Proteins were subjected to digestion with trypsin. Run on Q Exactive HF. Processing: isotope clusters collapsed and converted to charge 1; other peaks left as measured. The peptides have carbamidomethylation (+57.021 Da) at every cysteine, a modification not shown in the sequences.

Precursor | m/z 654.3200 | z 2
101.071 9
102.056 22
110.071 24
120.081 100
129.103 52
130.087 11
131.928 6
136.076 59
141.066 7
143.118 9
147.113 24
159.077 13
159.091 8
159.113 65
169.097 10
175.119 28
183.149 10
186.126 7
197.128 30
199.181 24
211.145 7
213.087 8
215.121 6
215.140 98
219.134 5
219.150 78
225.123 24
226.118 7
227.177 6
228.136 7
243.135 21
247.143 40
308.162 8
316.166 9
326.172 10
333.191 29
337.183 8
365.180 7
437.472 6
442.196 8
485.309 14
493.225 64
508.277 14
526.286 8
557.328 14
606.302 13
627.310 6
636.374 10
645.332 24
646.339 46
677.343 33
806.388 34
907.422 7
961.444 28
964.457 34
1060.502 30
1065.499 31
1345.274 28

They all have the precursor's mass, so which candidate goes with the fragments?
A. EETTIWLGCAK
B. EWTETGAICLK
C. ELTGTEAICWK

Option C, ELTGTEAICWK. Looking at matched b and y ions, we get 1 for A, 1 for B and 10 for C.

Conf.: 0.99
Fragment assignments:
* 102.056 = a(1)
* 129.103 = y(1)-H2O
* 130.087 = y(1)-NH3
* 147.113 = y(1)
* 159.091 = Imm-W
* 215.140 = a(2)
* 225.123 = b(2)-H2O
* 243.135 = b(2)
* 316.166 = y(2)-NH3
* 326.172 = b(3)-H2O
* 333.191 = y(2)
* 493.225 = y(3)
* 606.302 = y(4)
* 677.343 = y(5)
* 806.388 = y(6)
* 907.422 = y(7)
* 964.457 = y(8)
* 1065.499 = y(9)